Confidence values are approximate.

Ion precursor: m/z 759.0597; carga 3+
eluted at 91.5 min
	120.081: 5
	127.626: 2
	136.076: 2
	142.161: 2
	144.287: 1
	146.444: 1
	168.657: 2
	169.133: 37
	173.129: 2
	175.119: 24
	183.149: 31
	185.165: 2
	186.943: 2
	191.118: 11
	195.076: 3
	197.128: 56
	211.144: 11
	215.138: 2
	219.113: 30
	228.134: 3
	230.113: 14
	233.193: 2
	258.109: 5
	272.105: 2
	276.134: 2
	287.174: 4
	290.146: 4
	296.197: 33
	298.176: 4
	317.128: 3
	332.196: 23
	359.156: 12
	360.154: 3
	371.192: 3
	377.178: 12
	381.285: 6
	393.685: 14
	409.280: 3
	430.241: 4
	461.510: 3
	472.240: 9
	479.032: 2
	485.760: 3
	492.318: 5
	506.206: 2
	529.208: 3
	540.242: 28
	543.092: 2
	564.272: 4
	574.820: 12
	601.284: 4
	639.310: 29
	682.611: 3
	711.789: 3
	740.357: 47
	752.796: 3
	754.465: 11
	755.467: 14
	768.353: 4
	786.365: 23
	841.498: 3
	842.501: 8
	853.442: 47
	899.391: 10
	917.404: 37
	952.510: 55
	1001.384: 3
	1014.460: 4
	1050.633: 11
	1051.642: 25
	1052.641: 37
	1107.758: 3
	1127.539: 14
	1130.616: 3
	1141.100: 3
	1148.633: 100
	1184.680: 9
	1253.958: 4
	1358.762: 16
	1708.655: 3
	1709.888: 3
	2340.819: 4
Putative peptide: TQELEQGMPIPVVITVYSDR
Posterior probability: 0.99
Modifications: none; Calculated monoisotopic mass: 2274.1566 Da; Share of listed intensity explained: 70%; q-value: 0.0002; Species: Candidatus Thiodictyon; Order taken from the database: T1-Q2, Q6-G7, P11-V12
Peak identities:
136.076	imm. Y
169.133	internal PV-CO
175.119	y1
183.149	internal PI-CO
197.128	internal PV
211.144	internal PI
215.138	internal IT
230.113	b2
258.109	internal QE
290.146	y2
296.197	internal PVV
317.128	internal QGM
359.156	b3
360.154	y3-NH3
371.192	internal QEL
377.178	y3
409.280	internal IPVV
472.240	b4
540.242	y4
574.820	y10(2+)
601.284	b5
639.310	y5
740.357	y6
768.353	b7-H2O
786.365	b7
853.442	y7
899.391	b8-H2O
917.404	b8
952.510	y8
1014.460	b9
1127.539	b10
1130.616	y10-H2O
1148.633	y10
1358.762	y12

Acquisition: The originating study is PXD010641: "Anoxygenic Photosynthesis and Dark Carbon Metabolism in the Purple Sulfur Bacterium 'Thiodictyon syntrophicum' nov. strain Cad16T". The specimen is from Candidatus Thiodictyon syntrophicum str. Cad16. Purple sulfur bacterium str. Cad16T cultures were incubated in dialysis bags in the Lake Cadagno chemocline for three months. Samples were taken during day (light) and night (dark) to compare the proteome by label-free quantitative proteomics. The sample: strain: Cad16T; genome: GCA_002813775.1; material: cells from in situ dialysis bag culture; medium: autotrophic Pfennig's medium II; setting: Lake Cadagno chemocline, in situ. Protease used: trypsin. The fragmentation method was HCD, and the measurements were made on Q Exactive.